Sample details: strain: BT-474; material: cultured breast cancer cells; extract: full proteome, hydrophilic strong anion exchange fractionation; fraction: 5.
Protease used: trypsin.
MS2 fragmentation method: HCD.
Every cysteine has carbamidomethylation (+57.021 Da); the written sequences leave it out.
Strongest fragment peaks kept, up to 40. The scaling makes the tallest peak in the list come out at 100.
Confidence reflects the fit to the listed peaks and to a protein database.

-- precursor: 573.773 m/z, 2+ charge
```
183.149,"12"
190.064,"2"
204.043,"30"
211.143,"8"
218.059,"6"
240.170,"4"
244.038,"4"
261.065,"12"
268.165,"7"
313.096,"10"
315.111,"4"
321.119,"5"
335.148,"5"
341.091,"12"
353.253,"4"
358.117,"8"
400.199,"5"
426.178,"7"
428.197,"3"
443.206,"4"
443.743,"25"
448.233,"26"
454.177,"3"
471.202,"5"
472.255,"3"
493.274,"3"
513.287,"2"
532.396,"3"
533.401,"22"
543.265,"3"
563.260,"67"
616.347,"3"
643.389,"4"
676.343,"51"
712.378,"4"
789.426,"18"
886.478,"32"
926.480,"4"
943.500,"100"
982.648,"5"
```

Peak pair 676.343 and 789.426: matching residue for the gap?
The step is 113.083; leucine or isoleucine (L/I) has residue mass 113.084 and matches it.

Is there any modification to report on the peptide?
Yes, it has carbamylation on the N-terminus.

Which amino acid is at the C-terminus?
It is arginine (R).

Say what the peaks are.
335.15 → y2+
448.23 → y3+
563.26 → y4+
676.34 → y5+
789.43 → y6+
886.48 → y7+
443.74 → y7++
943.50 → y8+
472.26 → y8++
204.04 → b1+
261.07 → b2+
358.12 → b3+
471.20 → b4+
926.48 → y8-NH3+
443.21 → a4+
183.15 → int(PL-CO)
211.14 → int(PL)
268.17 → int(GPL)

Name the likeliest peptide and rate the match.
(carb)-CGPLIDLCR (near certain)

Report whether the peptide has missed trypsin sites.
Zero missed sites.

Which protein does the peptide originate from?
Threonine--tRNA ligase 1, cytoplasmic (TARS1, P26639), residues 254 to 262.